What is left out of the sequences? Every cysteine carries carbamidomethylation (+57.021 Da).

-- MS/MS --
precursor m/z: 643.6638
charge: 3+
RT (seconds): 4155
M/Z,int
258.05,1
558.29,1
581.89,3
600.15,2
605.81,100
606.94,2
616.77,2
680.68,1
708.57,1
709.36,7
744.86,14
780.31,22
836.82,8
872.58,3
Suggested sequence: DAALAAGIFHRQTCRIE [0.90]
Chemical formula: C82H133N27O25S; Matched intensity: 88%; Bonds covered: 5 of 16; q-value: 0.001; Protein match: Imidazole glycerol phosphate synthase hisHF (his4, O94303); Organism: Schizosaccharomyces pombe; Residues the ladder does not order: A6-E17
What each peak is: 744.86 -> y12²⁺, 780.31 -> y13²⁺, 836.82 -> y14²⁺, 581.89 -> y15³⁺, 605.81 -> y16³⁺, 258.05 -> b3

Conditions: The sample material stems from Schizosaccharomyces pombe OY26. Sample details: strain: oy26; material: whole cell lysate; extract: in-gel digest with AspN. Cleavage enzyme: Asp-N. Acquisition: CID on LTQ Orbitrap Elite. Fragment tolerance: 0.5 m/z.